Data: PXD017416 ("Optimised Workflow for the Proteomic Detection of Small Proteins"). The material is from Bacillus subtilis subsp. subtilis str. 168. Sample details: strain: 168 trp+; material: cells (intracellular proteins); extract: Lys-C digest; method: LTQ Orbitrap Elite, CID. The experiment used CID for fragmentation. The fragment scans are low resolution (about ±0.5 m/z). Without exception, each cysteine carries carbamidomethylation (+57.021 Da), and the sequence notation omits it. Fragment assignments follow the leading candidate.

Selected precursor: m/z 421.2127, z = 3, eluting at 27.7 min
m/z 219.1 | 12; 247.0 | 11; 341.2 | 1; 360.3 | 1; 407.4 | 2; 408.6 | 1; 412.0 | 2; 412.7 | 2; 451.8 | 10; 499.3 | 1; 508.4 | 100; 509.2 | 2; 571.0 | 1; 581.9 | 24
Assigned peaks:
a2 219.1
b2 247.0
b7 2+ 412.0
y8 2+ 451.8
y9 2+ 508.4
y10 2+ 581.9
Top hit: VFISEDMVGHK
Certainty: 99%
Modifications: none | Calculated monoisotopic mass: 1260.6173 Da | Bond coverage: 4 of 10 | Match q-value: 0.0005 | Source protein: Small ribosomal subunit protein uS19 (rpsS, P21476) | Taxon: Bacillus subtilis | Measured neutral mass: 1260.616 Da | Termini: one end was not made by the enzyme | Order taken from the database: S4-M7, V8-K11